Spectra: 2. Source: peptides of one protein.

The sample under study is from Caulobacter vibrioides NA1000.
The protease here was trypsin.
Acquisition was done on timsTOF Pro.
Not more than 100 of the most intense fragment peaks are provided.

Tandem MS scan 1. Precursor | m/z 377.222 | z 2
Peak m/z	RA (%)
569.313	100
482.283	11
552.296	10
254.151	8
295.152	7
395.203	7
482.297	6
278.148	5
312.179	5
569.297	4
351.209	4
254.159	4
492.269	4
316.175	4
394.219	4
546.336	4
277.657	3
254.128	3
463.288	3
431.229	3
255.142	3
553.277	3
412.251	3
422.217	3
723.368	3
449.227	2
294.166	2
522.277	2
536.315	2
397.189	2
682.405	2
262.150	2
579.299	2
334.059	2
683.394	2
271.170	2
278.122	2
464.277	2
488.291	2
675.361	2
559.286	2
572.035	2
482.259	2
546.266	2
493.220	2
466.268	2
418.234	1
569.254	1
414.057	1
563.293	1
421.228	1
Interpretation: ALSAVHR (confident, 98%)
Fragment annotation: y2+ at 312.179, y4+ at 482.283, y5+ at 569.313, y6+ at 682.405, y2-H2O+ at 294.166, y2-NH3+ at 295.152, y3-NH3+ at 394.219, y5-NH3+ at 552.296, b3-H2O+ at 254.151, internal SAVH at 395.203

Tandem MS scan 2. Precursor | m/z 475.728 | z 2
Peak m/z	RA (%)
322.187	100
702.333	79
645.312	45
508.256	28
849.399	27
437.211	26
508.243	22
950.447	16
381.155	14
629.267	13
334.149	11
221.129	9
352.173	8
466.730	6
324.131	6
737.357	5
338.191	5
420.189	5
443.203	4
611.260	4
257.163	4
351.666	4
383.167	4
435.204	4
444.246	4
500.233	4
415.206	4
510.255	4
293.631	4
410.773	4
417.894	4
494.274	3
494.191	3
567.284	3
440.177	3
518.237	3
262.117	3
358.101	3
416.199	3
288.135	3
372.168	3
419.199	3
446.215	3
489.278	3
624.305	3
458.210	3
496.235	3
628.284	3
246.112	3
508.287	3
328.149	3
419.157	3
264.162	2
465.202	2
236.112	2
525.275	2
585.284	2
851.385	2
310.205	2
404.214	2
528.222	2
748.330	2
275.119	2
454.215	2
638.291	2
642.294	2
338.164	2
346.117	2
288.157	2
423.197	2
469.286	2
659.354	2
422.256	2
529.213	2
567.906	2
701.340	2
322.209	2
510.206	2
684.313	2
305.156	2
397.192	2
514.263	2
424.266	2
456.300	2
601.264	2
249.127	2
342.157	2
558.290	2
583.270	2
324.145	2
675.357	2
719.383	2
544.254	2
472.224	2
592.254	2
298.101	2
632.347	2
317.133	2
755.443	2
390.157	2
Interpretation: TFGHADFR (confident, 99%)
Fragment annotation: y2+ at 322.187, y3+ at 437.211, y4+ at 508.256, y5+ at 645.312, y6+ at 702.333, y6++ at 351.666, y7+ at 849.399, b2+ at 249.127, b4+ at 443.203, b6+ at 629.267, y2-NH3+ at 305.156, y3-H2O+ at 419.199, y3-NH3+ at 420.189, y4-NH3++ at 246.112, y5-NH3+ at 628.284, y6-H2O+ at 684.313, y7-H2O++ at 416.199, b3-H2O+ at 288.135, b5-H2O+ at 496.235, b6-H2O+ at 611.260, a2+ at 221.129, a4+ at 415.206, prec+ at 950.447, internal HAD at 324.131, internal FGH at 342.157, internal GHAD at 381.155

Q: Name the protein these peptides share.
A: DNA helicase RecQ (CCNA_03578, A0A0H3CDG4).

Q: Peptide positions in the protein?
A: TFGHADFR (20-27), ALSAVHR (421-427).

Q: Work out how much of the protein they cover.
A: Sequence coverage: 15/615 residues, 2%.